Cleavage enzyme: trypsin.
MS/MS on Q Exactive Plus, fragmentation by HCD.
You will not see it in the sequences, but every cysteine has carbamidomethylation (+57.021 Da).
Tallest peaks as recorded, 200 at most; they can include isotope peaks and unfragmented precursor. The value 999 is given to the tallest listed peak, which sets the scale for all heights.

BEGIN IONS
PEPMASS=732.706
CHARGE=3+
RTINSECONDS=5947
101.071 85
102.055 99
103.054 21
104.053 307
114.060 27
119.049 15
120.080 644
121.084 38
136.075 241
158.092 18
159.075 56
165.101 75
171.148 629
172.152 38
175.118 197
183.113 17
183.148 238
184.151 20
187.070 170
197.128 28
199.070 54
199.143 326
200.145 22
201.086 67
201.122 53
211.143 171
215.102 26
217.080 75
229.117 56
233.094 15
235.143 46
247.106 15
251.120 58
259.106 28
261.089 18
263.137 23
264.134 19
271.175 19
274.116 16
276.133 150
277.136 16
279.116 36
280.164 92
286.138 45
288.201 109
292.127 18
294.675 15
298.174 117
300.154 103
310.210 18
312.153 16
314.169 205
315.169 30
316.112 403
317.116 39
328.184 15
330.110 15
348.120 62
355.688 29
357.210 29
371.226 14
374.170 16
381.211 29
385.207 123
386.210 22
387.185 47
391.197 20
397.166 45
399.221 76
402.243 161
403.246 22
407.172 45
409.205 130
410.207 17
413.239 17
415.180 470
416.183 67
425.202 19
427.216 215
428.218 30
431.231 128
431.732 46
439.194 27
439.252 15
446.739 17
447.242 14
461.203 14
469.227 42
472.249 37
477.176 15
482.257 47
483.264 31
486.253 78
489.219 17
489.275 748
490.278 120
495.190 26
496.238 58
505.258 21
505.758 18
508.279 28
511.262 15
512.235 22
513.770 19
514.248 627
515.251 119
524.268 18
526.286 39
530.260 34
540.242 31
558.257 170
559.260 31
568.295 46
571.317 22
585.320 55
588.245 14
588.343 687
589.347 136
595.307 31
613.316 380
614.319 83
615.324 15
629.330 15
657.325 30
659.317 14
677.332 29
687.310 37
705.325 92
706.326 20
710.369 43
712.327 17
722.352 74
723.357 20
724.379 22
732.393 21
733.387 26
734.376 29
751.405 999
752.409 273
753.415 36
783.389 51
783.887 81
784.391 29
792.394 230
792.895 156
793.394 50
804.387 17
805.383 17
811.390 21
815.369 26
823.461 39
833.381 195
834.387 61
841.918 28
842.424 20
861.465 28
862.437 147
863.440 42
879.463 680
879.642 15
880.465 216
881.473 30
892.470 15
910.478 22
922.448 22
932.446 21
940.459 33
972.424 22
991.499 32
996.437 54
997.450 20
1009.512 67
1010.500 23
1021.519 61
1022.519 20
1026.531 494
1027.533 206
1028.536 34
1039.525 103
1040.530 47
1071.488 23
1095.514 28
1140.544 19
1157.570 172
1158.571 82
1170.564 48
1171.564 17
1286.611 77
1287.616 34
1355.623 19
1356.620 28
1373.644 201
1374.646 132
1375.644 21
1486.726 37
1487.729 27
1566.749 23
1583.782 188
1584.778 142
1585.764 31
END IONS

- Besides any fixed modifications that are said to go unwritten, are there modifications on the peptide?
  No, nothing to report.

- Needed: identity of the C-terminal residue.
  Arginine (R)

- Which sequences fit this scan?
  VVDAEVPLSEMFQYVSNLR
Reliability: secure, 99%

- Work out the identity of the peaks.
  101.071 is imm(Q), 102.055 is imm(E), 104.053 is imm(M), 120.080 is imm(F), 121.084 is imm(F) iso1, 136.075 is imm(Y), 158.092 is y1-NH3, 159.075 is internal-DA-CO, 171.148 is a2, 172.152 is a2 iso1, 175.118 is y1, 183.113 is internal-LS-H2O, 183.148 is internal-PL-CO, 184.151 is internal-PL-CO iso1, 187.070 is internal-DA, 197.128 is internal-VP, 199.070 is internal-SE-H2O, 199.143 is b2, 200.145 is b2 iso1, 201.086 is internal-AE, 201.122 is internal-LS, 211.143 is internal-PL, 215.102 is internal-VD, 217.080 is internal-SE, 229.117 is internal-EV, 233.094 is internal-EM-CO, 235.143 is internal-YV-CO, 251.120 is internal-MF-CO, 261.089 is internal-EM, 263.137 is internal-YV, 264.134 is internal-QY-CO, 271.175 is y2-NH3, 276.133 is internal-FQ, 277.136 is internal-FQ iso1, 279.116 is internal-MF, 280.164 is internal-PLS-H2O, 286.138 is internal-VDA, 288.201 is y2, 292.127 is internal-QY, 294.675 is y5 2+, 298.174 is internal-PLS, 300.154 is internal-AEV, 310.210 is internal-VPL, 314.169 is b3, 316.112 is internal-DAE, 317.116 is internal-DAE iso1, 330.110 is internal-SEM-H2O, 348.120 is internal-SEM, 357.210 is a4, 385.207 is b4, 386.210 is b4 iso1, 391.197 is internal-QYV, 402.243 is y3, 403.246 is y3 iso1, 407.172 is internal-MFQ, 415.180 is internal-VDAE, 416.183 is internal-VDAE iso1, 427.216 is internal-PLSE, 428.218 is internal-PLSE iso1, 431.231 is y7-H2O 2+, 431.732 is y7-H2O 2+ iso1, 439.194 is internal-FQY, 439.252 is internal-EVPL, 461.203 is internal-LSEM, 472.249 is y4-NH3, 486.253 is a5, 489.275 is y4, 490.278 is y4 iso1, 495.190 is internal-SEMF, 496.238 is b5-H2O, 505.258 is y8-NH3 2+, 505.758 is y8-NH3 2+ iso1, 513.770 is y8 2+, 514.248 is b5, 515.251 is b5 iso1, 558.257 is internal-PLSEM, 559.260 is internal-PLSEM iso1, 571.317 is y5-NH3, 585.320 is a6, 588.343 is y5, 589.347 is y5 iso1, 595.307 is b6-H2O, 613.316 is b6, 614.319 is b6 iso1, 615.324 is b6 iso2, 705.325 is internal-PLSEMF, 706.326 is internal-PLSEMF iso1, 710.369 is b7, 734.376 is y6-NH3, 751.405 is y6, 752.409 is y6 iso1, 753.415 is y6 iso2, 783.389 is y13-H2O 2+, 783.887 is y13-NH3 2+, 784.391 is y13-NH3 2+ iso1, 792.394 is y13 2+, 792.895 is y13 2+ iso1, 793.394 is y13 2+ iso2, 862.437 is y7-NH3, 863.440 is y7-NH3 iso1, 879.463 is y7, 880.465 is y7 iso1, 881.473 is y7 iso2, 892.470 is b9-H2O, 910.478 is b9, 1009.512 is y8-NH3, 1021.519 is b10-H2O, 1022.519 is b10-H2O iso1, 1026.531 is y8, 1027.533 is y8 iso1, 1028.536 is y8 iso2, 1039.525 is b10, 1040.530 is b10 iso1, 1140.544 is y9-NH3, 1157.570 is y9, 1158.571 is y9 iso1, 1170.564 is b11, 1171.564 is b11 iso1, 1286.611 is y10, 1287.616 is y10 iso1, 1355.623 is y11-H2O, 1356.620 is y11-NH3, 1373.644 is y11, 1374.646 is y11 iso1, 1375.644 is y11 iso2, 1486.726 is y12, 1487.729 is y12 iso1, 1566.749 is y13-NH3, 1583.782 is y13, 1584.778 is y13 iso1

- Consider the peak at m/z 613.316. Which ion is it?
  The peak at m/z 613.316 is the ion b6, which here means the first 6 residues (VVDAEV), charge 1+.

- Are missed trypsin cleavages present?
  The peptide contains none.

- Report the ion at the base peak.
  That's y6 at m/z 751.405, in other words the last 6 residues (YVSNLR), charge 1+.